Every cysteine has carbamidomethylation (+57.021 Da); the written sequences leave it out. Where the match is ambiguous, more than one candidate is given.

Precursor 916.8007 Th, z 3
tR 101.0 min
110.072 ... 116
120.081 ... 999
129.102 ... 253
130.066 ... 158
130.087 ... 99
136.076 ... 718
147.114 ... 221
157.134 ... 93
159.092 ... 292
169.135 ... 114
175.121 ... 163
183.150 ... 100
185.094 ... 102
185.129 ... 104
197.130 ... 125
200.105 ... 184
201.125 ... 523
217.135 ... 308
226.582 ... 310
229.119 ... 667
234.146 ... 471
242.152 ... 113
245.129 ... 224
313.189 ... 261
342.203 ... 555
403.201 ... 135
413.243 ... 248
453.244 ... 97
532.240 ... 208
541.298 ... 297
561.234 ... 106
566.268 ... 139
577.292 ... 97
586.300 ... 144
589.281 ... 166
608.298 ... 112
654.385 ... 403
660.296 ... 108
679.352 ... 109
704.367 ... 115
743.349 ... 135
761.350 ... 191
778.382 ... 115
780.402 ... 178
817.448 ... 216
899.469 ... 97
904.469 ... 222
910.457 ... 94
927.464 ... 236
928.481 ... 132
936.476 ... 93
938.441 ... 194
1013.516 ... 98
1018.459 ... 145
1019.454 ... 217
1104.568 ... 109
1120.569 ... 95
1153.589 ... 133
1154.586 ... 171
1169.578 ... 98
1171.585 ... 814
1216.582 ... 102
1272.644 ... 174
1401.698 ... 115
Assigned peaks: 120.081 = imm. F, 129.102 = y1-H2O, 130.087 = y1-NH3, 136.076 = imm. Y, 147.114 = y1, 157.134 = internal LA-CO, 159.092 = imm. W, 185.094 = internal PS, 185.129 = internal LA, 200.105 = internal AQ, 201.125 = a2, 217.135 = internal PF-CO, 229.119 = b2, 234.146 = y2, 242.152 = internal QL, 245.129 = internal PF, 313.189 = internal LAQ, 342.203 = b3, 403.201 = internal PSFA, 413.243 = b4, 541.298 = b5, 566.268 = y4, 577.292 = y9-H2O++, 586.300 = y9++, 654.385 = b6, 679.352 = y5, 780.402 = y6, 817.448 = b7, 927.464 = y7, 1153.589 = y9-H2O, 1154.586 = y9-H2O M+1, 1171.585 = y9, 1272.644 = y10
Matches:
* DLLAQLYPSFAEGATPFFTLNW[Dioxidation]SK (highly likely)
PTMs: dioxidation on W22
Monoisotopic mass: 2747.3483 Da
Residues whose order the peaks leave open: D1-L2, P8-A14, P16-F17, N21-W22

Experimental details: Sample origin: Arabidopsis thaliana. Sample conditions: strain: Col-0; genotype: wild type; treatment: 15N metabolic labelling. Enzyme used for proteolysis: trypsin. Instrument: Orbitrap Exploris 240, HCD.